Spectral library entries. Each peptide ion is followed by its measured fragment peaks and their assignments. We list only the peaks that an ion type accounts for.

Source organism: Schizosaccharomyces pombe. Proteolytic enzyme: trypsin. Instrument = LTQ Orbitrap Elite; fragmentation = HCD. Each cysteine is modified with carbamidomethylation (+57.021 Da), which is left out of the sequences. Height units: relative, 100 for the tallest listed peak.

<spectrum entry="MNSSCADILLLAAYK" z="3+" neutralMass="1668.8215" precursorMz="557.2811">
<productMz>136.076 147.114 199.181 227.175 256.168 298.212 310.175 339.713 347.104 381.213 396.259 402.147 434.134 452.250 562.173 565.333 580.186 651.230 678.418 749.224 766.248 791.502 861.326 862.309 879.331 904.585 975.385 992.426 1019.620 1105.488</productMz>
<RelativeIntensity>4 7 15 16 5 4 17 7 3 19 6 3 4 43 5 68 8 3 100 9 68 64 8 12 35 8 6 17 6 6</RelativeIntensity>
<ion>"imm Y" "y(1)" "internal IL-CO" "internal IL" "internal LAA" "internal LLA" "y(2)" "y(6)^2" "internal CAD" "y(3)" "y(7)^2" "b(4)-H2O" "internal SCAD" "y(4)" "b(5)-H2O" "y(5)" "b(5)" "b(6)" "y(6)" "b(7)-NH3" "b(7)" "y(7)" "b(8)-H2O" "b(8)-NH3" "b(8)" "y(8)" "b(9)-NH3" "b(9)" "y(9)" "b(10)"</ion>
</spectrum>
Est. probability: 99%

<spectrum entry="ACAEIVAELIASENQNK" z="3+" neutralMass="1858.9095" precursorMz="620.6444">
<productMz>129.102 185.128 201.087 204.081 232.075 261.156 272.159 300.154 303.112 314.169 360.169 389.215 395.686 413.238 427.256 432.153 443.220 452.230 503.256 545.238 632.301 644.309 701.315 702.307 715.343 719.332 772.357 773.347 790.368 826.376 844.387 885.436 903.453 957.470 1016.532 1216.604</productMz>
<RelativeIntensity>2 4 8 6 14 8 2 3 5 6 3 3 3 5 2 7 3 6 14 12 15 16 2 6 19 63 7 12 100 3 59 3 40 36 9 3</RelativeIntensity>
<ion>"y(1)-H2O" "internal IA" "internal AE" "a(2)" "b(2)" "y(2)" "internal IAS" "internal VAE" "b(3)" "internal AEI" "y(6)^2" "y(3)" "y(7)^2" "internal AEIV" "internal AELI" "b(4)" "y(8)-H2O^2" "y(8)^2" "y(4)" "b(5)" "y(5)" "b(6)" "y(6)-H2O" "y(6)-NH3" "b(7)" "y(6)" "y(7)-H2O" "y(7)-NH3" "y(7)" "b(8)-H2O" "b(8)" "y(8)-H2O" "y(8)" "b(9)" "y(9)" "y(11)"</ion>
</spectrum>
Est. probability: 99%

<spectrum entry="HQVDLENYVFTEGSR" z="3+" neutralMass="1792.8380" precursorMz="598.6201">
<productMz>120.080 136.075 175.118 219.149 221.127 226.081 244.092 247.144 249.123 266.125 275.133 319.171 339.662 348.666 361.677 365.190 418.696 448.214 480.221 500.230 527.752 531.249 549.263 593.304 678.319 679.308 696.330 722.346 777.389 778.378 795.398 819.364 836.389 958.448 982.415 999.451 1081.482 1098.526</productMz>
<RelativeIntensity>13 62 2 2 2 3 3 3 2 7 3 10 3 4 7 3 8 12 8 12 3 2 30 16 10 4 100 18 3 3 34 2 60 4 4 33 2 7</RelativeIntensity>
<ion>"imm F" "imm Y" "y(1)" "internal VF-CO" "internal FT-CO" "internal EN-H2O" "internal EN" "internal VF" "internal FT" "b(2)" "y(5)^2" "y(3)" "y(6)-H2O^2" "y(6)^2" "b(6)^2" "b(3)" "b(7)^2" "y(4)" "b(4)" "b(8)^2" "y(9)-H2O^2" "y(5)-H2O" "y(5)" "b(5)" "y(6)-H2O" "y(6)-NH3" "y(6)" "b(6)" "y(7)-H2O" "y(7)-NH3" "y(7)" "b(7)-NH3" "b(7)" "y(8)" "b(8)-NH3" "b(8)" "b(9)-NH3" "b(9)"</ion>
</spectrum>
Est. probability: 99%